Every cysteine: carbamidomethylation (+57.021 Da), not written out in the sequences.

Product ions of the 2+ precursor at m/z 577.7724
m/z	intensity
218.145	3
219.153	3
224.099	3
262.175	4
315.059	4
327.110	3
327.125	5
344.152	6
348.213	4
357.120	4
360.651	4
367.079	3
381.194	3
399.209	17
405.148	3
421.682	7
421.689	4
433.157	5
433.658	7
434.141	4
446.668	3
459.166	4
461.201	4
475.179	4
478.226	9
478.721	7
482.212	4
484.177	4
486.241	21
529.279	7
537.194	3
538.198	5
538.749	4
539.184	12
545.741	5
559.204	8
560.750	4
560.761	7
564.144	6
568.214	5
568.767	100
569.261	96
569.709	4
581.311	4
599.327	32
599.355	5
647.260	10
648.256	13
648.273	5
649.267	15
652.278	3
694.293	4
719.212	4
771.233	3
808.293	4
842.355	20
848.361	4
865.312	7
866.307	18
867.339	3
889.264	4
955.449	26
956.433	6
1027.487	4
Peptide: QALY(ph)LSHSR, 99%
Modifications: phosphorylation on Y4
Calculated monoisotopic mass: 1153.5281 Da
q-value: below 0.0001
Residues whose order the peaks leave open: Q1-A2, H7-R9
Assignments: 399.209 [y3], 486.241 [y4], 599.327 [y5], 842.355 [y6], 421.682 [y6²⁺], 955.449 [y7], 478.226 [y7²⁺], 581.311 [y5-H2O], 539.184 [b4-NH3], 652.278 [b5-NH3], 568.767 [parent-H2O²⁺], 569.261 [parent-NH3²⁺], 357.120 [internal LY(ph)]

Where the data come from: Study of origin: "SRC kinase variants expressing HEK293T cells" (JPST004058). Source organism: Homo sapiens. Experimental condition: strain: HEK293T; material: cell lysate; extract: TiO2 phosphopeptide enrichment. The protease used was trypsin.